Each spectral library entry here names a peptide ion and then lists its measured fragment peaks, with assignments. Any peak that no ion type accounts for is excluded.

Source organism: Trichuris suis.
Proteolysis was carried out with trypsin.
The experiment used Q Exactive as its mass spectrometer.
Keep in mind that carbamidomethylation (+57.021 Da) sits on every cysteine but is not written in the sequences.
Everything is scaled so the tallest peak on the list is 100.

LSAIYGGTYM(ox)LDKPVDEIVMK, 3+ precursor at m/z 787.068
169.1338 9 internal-PV-CO
173.1287 19 a2
183.1130 54 b2-H2O
185.1288 8 internal-AI
197.1288 9 internal-PV
201.1236 20 b2
226.1545 9 internal-KP
244.1658 22 a3
254.1500 100 b3-H2O
272.1602 43 b3
278.1535 45 y2
312.1549 8 internal-PVD
377.2238 22 y3
435.2248 9 internal-SAIY
441.2007 12 internal-PVDE
490.3056 9 y4
619.3542 13 y5
734.3709 11 y6
874.4535 15 y16-CH4SO^2
877.9317 8 y15^2
906.4352 23 y16^2
930.4993 38 y8
955.9832 23 y17-CH4SO^2
983.4641 16 b18-NH3^2
987.9799 27 y17^2
1058.5955 17 y9
1173.6265 15 y10
1286.7157 13 y11
Confidence: almost certain

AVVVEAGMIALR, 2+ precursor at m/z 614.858
86.0970 100 immonium L/I
101.0716 6 internal-AG-CO
102.0554 6 immonium E
104.0533 7 immonium M
129.0656 4 internal-AG
143.1182 23 a2
171.1129 37 b2
171.1488 13 internal-VV-CO
175.1192 27 y1
199.1443 10 internal-VV
201.1234 10 internal-VE-CO
229.1193 5 internal-VE
270.1806 21 b3
288.2036 5 y2
300.1544 10 internal-VEA
369.2498 9 b4
472.3248 4 y4
603.3650 4 y5
660.3854 19 y6
731.4240 27 y7
842.4507 5 y8-H2O
860.4670 38 y8
959.5332 27 y9
1058.6016 11 y10
Confidence: almost certain

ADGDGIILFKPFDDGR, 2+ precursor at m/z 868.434
120.0812 100 immonium F
175.1193 45 y1
232.1407 65 y2
347.1672 34 y3
501.2298 37 a6
529.2280 18 b6
706.3162 73 y6
834.4161 24 y7
981.4769 44 y8
1094.5718 27 y9
1189.6182 20 y10-H2O
Confidence: almost certain